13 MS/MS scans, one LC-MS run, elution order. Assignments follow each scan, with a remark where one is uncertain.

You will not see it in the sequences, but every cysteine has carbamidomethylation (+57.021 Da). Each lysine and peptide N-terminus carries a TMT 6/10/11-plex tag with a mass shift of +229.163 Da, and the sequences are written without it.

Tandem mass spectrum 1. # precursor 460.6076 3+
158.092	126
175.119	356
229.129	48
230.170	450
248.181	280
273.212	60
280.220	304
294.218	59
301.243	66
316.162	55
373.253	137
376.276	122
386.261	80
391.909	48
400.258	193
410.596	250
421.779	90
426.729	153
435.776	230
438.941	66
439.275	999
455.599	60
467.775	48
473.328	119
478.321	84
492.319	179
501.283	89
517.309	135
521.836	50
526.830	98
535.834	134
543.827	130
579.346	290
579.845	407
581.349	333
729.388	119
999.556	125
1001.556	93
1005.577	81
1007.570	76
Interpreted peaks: y1 +R = 175.119 | y5 = 517.309 | b1 2+ +K = 294.218 | b4 2+ +M(ox)EA = 467.775 | y1-NH3 = 158.092 | y2-NH3 = 229.129 | y3-NH3 = 316.162 | y7-CH4SO = 729.388 | precursor-CH4SO 3+ = 439.275 | tag ion = 230.170
Candidate sequences:
1. KM(ox)EALSAR | 0.90

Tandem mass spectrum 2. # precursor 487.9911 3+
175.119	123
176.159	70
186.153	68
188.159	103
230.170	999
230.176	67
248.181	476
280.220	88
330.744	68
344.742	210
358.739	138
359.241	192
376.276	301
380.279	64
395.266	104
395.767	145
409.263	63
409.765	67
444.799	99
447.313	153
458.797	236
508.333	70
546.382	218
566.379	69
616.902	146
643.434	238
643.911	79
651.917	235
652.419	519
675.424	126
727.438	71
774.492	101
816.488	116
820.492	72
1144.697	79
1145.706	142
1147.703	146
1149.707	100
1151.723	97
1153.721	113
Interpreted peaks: y1 +K = 376.276 | y2 +A = 447.313 | y3 +V = 546.382 | y4 +E = 675.424 | y5 +V = 774.492 | y6 2+ +K = 566.379 | b2 2+ +TK = 344.742 | b4 2+ +VE = 458.797 | b5 2+ +V = 508.333 | tag ion = 230.170
Candidate sequences:
1. TKVEVAK | 0.99

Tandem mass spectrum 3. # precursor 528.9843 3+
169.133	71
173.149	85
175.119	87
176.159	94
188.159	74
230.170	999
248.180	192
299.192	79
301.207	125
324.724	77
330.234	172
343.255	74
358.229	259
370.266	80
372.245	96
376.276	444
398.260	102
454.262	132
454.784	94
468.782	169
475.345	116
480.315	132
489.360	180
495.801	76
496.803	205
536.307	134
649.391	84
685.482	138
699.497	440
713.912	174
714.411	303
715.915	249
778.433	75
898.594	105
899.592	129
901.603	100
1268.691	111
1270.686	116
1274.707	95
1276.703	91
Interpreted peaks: y1 +K = 376.276 | y2 +C = 536.307 | y3 +I = 649.391 | y4 +E = 778.433 | b4 2+ = 468.782 | tag ion = 230.170
Candidate sequences:
1. GKYEICK | 0.90

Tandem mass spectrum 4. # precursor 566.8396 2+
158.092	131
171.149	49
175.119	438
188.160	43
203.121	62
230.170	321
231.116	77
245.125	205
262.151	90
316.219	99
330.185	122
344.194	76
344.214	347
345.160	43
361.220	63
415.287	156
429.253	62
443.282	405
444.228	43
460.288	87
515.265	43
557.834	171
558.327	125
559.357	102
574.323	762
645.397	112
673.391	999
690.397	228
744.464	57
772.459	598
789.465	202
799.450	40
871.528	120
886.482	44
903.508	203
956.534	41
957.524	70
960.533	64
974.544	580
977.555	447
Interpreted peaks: y1 +R = 175.119 | y2 +S = 262.151 | y3 +V = 361.220 | y4 +V = 460.288 | y5 +V = 559.357 | y6 +M = 690.397 | y7 +V = 789.465 | b1 +N = 344.214 | b2 +V = 443.282 | b3 +M = 574.323 | b4 +V = 673.391 | b5 +V = 772.459 | b6 +V = 871.528 | y1-NH3 = 158.092 | y2-NH3 = 245.125 | y3-NH3 = 344.194 | a1 = 316.219 | a2 = 415.287 | a4 = 645.397 | a5 = 744.464 | precursor-H2O 2+ = 557.834 | precursor-NH3 2+ = 558.327 | internal VM-CO = 203.121 | internal VM = 231.116 | internal VMV = 330.185 | internal VMVV = 429.253 | tag ion = 230.170
Candidate sequences:
1. NVMVVVSR | 0.99

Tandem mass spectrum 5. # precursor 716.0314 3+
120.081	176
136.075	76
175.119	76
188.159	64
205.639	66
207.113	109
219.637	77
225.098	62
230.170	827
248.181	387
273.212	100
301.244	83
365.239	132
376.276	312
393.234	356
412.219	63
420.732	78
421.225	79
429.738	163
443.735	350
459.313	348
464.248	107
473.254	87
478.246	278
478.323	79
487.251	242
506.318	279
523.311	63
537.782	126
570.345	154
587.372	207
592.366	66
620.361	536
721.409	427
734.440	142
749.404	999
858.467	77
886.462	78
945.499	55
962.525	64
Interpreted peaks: y1 +K = 376.276 | y2 +M(ox) = 523.311 | b1 +Y = 393.234 | b2 +I = 506.318 | b3 +N = 620.361 | b4 +E = 749.404 | b5 +H = 886.462 | b5 2+ = 443.735 | b6 2+ +S = 487.251 | y2-CH4SO = 459.313 | y3-CH4SO = 587.372 | y4-CH4SO = 734.440 | y6-CH4SO = 962.525 | b6-H2O 2+ = 478.246 | a1 = 365.239 | a2 = 478.323 | a3 = 592.366 | a4 = 721.409 | a5 = 858.467 | internal HS = 225.098 | immonium F = 120.081 | immonium Y = 136.075 | tag ion = 230.170
Candidate sequences:
1. YINEHSFNNFQM(ox)K | 0.99

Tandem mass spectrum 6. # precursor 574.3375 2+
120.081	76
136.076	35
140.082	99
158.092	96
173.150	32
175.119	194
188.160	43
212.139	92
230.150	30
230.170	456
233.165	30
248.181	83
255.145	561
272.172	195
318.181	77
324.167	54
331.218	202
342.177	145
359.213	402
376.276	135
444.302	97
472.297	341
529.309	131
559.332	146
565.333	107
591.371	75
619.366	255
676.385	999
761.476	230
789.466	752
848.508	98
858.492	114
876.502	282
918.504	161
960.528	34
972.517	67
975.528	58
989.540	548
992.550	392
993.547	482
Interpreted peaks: y1 +R = 175.119 | y2 +P = 272.172 | y5 +GLS = 529.309 | b1 +E = 359.213 | b2 +L = 472.297 | b3 +F = 619.366 | b4 +G = 676.385 | b5 +L = 789.466 | b6 +S = 876.502 | y1-NH3 = 158.092 | y2-NH3 = 255.145 | y3-NH3 = 342.177 | b6-H2O = 858.492 | a1 = 331.218 | a2 = 444.302 | a3 = 591.371 | a5 = 761.476 | a6 = 848.508 | precursor-H2O 2+ = 565.333 | internal LFG = 318.181 | immonium F = 120.081 | tag ion = 230.170
Candidate sequences:
1. ELFGLSPR | 0.99

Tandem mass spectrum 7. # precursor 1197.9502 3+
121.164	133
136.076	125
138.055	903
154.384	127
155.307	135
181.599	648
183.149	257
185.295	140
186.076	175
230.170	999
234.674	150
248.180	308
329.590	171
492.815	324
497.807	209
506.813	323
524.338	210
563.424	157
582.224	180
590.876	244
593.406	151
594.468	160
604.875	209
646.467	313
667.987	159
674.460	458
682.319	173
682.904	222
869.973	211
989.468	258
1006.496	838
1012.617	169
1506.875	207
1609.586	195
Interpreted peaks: y6 = 682.319 | y9 +PLN = 1006.496 | b2 +SK = 674.460 | b6 = 1012.617 | b6 2+ = 506.813 | b8 2+ +PV = 604.875 | y9-NH3 = 989.468 | b6-H2O 2+ = 497.807 | b10-H2O 2+ = 682.904 | a2 = 646.467 | tag ion = 230.170
Candidate sequences:
1. SKPPGSPVSSM(ox)SADQASSSPLLPLNSGEFSR | 0.60

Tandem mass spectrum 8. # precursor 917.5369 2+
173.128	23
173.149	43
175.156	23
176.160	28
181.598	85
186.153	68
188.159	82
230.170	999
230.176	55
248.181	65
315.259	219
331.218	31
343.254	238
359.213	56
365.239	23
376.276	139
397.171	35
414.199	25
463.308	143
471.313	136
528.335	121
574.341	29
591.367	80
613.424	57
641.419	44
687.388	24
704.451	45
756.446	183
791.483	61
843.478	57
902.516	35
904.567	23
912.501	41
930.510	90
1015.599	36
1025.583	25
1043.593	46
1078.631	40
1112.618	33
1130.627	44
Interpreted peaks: y1 +K = 376.276 | y2 +S = 463.308 | y3 +Q = 591.367 | y4 +L = 704.451 | y5 +S = 791.483 | y6 +L = 904.567 | y8 +SS = 1078.631 | b1 +I = 343.254 | b2 +Q = 471.313 | b3 +G = 528.335 | b4 +L = 641.419 | b5 +D = 756.446 | b6 +S = 843.478 | b7 +S = 930.510 | b8 +L = 1043.593 | b9 +S = 1130.627 | y3-NH3 = 574.341 | b7-H2O = 912.501 | b8-H2O = 1025.583 | b9-H2O = 1112.618 | a1 = 315.259 | a4 = 613.424 | a7 = 902.516 | a8 = 1015.599 | internal QGLD = 414.199 | tag ion = 230.170
Candidate sequences:
1. IQGLDSSLSLQSK | 0.99

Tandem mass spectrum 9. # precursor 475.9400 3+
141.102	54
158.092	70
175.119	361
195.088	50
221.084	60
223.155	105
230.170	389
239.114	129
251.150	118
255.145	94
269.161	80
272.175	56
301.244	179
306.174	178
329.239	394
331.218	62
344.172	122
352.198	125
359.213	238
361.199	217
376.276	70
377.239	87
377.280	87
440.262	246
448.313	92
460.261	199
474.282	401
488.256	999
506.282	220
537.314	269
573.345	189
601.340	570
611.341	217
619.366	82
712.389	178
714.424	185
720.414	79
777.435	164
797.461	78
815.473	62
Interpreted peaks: y1 +R = 175.119 | y2 +W = 361.199 | y3 +L = 474.282 | y4 +H = 611.341 | y4 2+ = 306.174 | y5 +T = 712.389 | b1 +E = 359.213 | b2 +E = 488.256 | b3 +L = 601.340 | b4 +L = 714.424 | b5 +T = 815.473 | y1-NH3 = 158.092 | y2-NH3 = 344.172 | b5-H2O = 797.461 | a1 = 331.218 | a2 = 460.261 | a3 = 573.345 | internal HL-CO = 223.155 | internal TH = 239.114 | internal HL = 251.150 | internal LTH = 352.198 | tag ion = 230.170
Candidate sequences:
1. EELLTHLWR | 0.99

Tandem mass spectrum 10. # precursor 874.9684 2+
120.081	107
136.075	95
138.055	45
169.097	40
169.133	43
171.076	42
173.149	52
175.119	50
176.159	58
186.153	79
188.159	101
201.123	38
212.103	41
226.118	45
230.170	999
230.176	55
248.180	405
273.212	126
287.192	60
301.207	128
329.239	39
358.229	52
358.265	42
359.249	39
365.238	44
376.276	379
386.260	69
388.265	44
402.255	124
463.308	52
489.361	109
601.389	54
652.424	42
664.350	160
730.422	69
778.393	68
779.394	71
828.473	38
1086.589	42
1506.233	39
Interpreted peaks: y1 +K = 376.276 | y2 +L = 489.361 | y3 +Y = 652.424 | b1 +A = 301.207 | b2 +T = 402.255 | b4 +FD = 664.350 | b5 +N = 778.393 | y1-H2O = 358.265 | y1-NH3 = 359.249 | a1 = 273.212 | immonium F = 120.081 | immonium Y = 136.075 | tag ion = 230.170
Candidate sequences:
1. ATFDNMTSYLK | 0.99

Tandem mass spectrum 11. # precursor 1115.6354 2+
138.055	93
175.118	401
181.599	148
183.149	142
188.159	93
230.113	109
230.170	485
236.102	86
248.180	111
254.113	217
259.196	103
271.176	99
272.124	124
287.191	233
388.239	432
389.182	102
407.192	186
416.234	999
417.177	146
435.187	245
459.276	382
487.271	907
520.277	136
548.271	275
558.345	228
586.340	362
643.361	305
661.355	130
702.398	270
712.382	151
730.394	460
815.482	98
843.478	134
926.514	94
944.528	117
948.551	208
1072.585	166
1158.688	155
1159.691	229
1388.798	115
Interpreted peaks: y1 +R = 175.118 | y8 = 948.551 | y10 +PL = 1158.688 | b1 +G = 287.191 | b2 +E = 416.234 | b3 +A = 487.271 | b4 +V = 586.340 | b5 +G = 643.361 | b6 +S = 730.394 | b7 +I = 843.478 | b8 +T = 944.528 | b9 +Q = 1072.585 | y2-NH3 = 271.176 | b6-H2O = 712.382 | b8-H2O = 926.514 | a1 = 259.196 | a2 = 388.239 | a3 = 459.276 | a4 = 558.345 | a6 = 702.398 | a7 = 815.482 | internal TQ = 230.113 | internal PSS-H2O = 254.113 | internal PSS = 272.124 | internal PSSY = 435.187 | internal PSSYL = 548.271 | internal PSSYLI = 661.355 | tag ion = 230.170
Candidate sequences:
1. GEAVGSITQPLPSSYLIIR | 0.99

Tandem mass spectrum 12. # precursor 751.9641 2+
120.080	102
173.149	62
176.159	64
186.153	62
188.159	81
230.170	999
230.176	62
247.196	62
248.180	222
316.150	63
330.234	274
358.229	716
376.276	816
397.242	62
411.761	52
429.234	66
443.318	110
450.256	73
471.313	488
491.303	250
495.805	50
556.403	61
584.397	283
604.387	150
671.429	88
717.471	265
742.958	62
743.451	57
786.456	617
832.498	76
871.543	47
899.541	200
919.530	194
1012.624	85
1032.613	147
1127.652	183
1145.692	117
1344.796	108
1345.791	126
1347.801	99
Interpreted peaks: y1 +K = 376.276 | y2 +D = 491.303 | y3 +I = 604.387 | y4 +L = 717.471 | y5 +D = 832.498 | y6 +S = 919.530 | y7 +L = 1032.613 | y8 +L = 1145.692 | b1 +Q = 358.229 | b2 +L = 471.313 | b3 +L = 584.397 | b4 +S = 671.429 | b5 +D = 786.456 | b6 +L = 899.541 | b7 +I = 1012.624 | b8 +D = 1127.652 | a1 = 330.234 | a2 = 443.318 | a3 = 556.403 | a6 = 871.543 | precursor-H2O 2+ = 742.958 | precursor-NH3 2+ = 743.451 | internal LSD = 316.150 | internal LLSD = 429.234 | tag ion = 230.170
Candidate sequences:
1. QLLSDLIDK | 0.99

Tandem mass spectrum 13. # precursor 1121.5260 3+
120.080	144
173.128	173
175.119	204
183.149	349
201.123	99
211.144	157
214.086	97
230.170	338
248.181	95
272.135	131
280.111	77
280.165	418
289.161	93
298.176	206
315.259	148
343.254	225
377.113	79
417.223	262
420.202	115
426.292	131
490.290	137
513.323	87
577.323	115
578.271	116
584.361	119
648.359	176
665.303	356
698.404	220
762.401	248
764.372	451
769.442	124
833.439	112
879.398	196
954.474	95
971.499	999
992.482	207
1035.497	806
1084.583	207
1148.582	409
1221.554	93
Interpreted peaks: y1 +R = 175.119 | y2 +N = 289.161 | y3 +M = 420.202 | y5 +GT = 578.271 | y6 +S = 665.303 | y7 +V = 764.372 | y8 +D = 879.398 | y9 +I = 992.482 | y11 +ND = 1221.554 | b1 +L = 343.254 | b2 +M(ox) = 490.290 | b3 +S = 577.323 | b4 +A = 648.359 | b5 +N = 762.401 | b6 +A = 833.439 | b8 +SD = 1035.497 | b9 +L = 1148.582 | y2-NH3 = 272.135 | b2-CH4SO = 426.292 | b3-CH4SO = 513.323 | b4-CH4SO = 584.361 | b5-CH4SO = 698.404 | b6-CH4SO = 769.442 | b8-CH4SO = 971.499 | b9-CH4SO = 1084.583 | a1 = 315.259 | internal LS-CO = 173.128 | internal LP-CO = 183.149 | internal LS = 201.123 | internal LP = 211.144 | internal PLS-H2O = 280.165 | internal PLS = 298.176 | internal M(ox)ND = 377.113 | immonium F = 120.080 | tag ion = 230.170
Candidate sequences:
1. LM(ox)SANASDLPLSIECFM(ox)NDIDVSGTMNR | 0.99

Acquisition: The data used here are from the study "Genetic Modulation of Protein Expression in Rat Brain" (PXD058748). This one is from Rattus norvegicus. Sample details: material: whole brain. Digestion of the proteins employed trypsin. These are HCD spectra acquired on Orbitrap Fusion.